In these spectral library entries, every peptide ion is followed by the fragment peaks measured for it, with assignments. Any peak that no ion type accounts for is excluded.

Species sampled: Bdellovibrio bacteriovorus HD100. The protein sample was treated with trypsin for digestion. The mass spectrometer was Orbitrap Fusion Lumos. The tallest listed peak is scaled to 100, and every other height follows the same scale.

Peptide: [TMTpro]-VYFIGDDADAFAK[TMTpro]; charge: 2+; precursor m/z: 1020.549
305.214	47	intact tag
376.288	33	a1
404.282	100	b1
451.318	51	y1
522.356	45	y2
539.349	11	a2
567.346	67	b2
669.426	37	y3
686.416	20	a3
714.415	68	b3
740.460	59	y4
827.498	43	b4
855.492	16	y5
1041.554	20	y7
1114.571	33	b7
1213.605	46	y9
1300.643	31	b9
1371.671	24	b10
1589.779	18	b12
1636.806	28	y12
Confidence in the match: 99%